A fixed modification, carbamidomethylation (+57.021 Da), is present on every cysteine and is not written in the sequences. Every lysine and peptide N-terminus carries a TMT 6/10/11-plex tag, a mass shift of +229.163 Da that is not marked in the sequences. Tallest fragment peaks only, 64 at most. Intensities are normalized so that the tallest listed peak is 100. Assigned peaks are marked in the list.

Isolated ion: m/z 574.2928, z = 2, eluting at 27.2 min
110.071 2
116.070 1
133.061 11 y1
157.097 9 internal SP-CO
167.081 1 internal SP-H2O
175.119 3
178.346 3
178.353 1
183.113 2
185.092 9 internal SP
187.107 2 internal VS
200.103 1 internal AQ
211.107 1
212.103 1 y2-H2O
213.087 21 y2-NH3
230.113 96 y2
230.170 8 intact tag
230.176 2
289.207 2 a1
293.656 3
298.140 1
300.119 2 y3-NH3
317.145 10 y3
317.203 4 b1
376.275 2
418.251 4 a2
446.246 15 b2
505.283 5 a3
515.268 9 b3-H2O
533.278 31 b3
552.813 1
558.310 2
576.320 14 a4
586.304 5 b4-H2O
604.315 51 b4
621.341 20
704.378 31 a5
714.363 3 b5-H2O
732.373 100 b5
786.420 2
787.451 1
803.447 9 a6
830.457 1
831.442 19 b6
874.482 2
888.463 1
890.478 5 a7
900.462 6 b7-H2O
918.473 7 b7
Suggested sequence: SESAQVSPN
Confidence in the match: 99%
Calculated mass: 1146.5720 Da
Precursor mass error: -0.8 ppm
Intensity explained: 90%
Bonds covered: 8 of 8
Protein match: Fibulin-2 (Fbln2, P37889)
Protein positions: 653-661
Specificity: one end was not made by the enzyme

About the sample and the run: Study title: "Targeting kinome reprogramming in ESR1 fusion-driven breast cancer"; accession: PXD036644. The study's record names Homo sapiens and Mus musculus. Conditions of this sample: material: patient-derived xenograft tumor; clinical group: ER-positive breast cancer; fraction: 05. The digestion used trypsin. Fragmentation by HCD; spectra measured on LTQ Orbitrap.